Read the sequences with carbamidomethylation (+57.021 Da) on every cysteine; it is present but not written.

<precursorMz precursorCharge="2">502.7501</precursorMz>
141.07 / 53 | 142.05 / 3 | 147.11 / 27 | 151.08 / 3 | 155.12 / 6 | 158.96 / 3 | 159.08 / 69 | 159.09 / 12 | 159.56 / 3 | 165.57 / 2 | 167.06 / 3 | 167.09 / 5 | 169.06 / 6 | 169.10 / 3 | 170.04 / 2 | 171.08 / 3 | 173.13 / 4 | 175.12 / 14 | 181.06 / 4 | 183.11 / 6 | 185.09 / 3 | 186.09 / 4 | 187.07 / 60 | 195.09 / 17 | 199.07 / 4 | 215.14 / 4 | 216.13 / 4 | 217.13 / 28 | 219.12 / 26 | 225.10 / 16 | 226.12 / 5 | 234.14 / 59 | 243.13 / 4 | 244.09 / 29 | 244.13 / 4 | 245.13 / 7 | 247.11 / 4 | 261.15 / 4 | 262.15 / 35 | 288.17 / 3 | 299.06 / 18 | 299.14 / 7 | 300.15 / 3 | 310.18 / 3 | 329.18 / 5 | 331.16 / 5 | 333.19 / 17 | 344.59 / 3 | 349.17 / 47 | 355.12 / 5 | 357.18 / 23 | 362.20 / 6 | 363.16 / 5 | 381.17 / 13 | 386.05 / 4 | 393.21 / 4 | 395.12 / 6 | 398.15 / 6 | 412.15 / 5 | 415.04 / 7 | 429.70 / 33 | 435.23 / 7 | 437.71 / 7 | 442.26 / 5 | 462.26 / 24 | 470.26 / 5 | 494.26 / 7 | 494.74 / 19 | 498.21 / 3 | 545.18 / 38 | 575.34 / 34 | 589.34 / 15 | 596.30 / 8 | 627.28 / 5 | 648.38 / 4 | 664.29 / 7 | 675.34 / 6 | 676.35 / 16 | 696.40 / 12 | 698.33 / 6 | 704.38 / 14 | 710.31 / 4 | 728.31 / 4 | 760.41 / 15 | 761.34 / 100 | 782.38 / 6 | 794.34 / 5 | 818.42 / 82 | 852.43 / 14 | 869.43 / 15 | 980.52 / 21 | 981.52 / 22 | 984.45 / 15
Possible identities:
1) GEGGELIDSK, 0.99
Mods: none
Elemental formula: C41H69N11O18
Theoretical neutral mass: 1003.4822 Da
Precursor mass error: +3.4 ppm
Bond coverage: 8 of 9
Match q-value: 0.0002
Order not shown by the fragments: G1-E2
Fragment assignments: 147.11 -> y1, 159.08 -> a2, 169.06 -> b2-H2O, 187.07 -> b2, 216.13 -> y2-H2O, 234.14 -> y2, 244.09 -> b3, 288.17 -> y5^2, 331.16 -> y3-H2O, 349.17 -> y3, 357.18 -> int(GGEL), 412.15 -> b5-H2O, 462.26 -> y4, 575.34 -> y5, 704.38 -> y6, 818.42 -> y8

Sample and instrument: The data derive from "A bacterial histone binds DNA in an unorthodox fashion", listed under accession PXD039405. Sample details: organism: Bdellovibrio bacteriovorus; material: cells; extract: whole cell extract; method: Q Exactive, HCD, 120 min gradient. Proteins were subjected to digestion with trypsin. Fragmentation technique: HCD.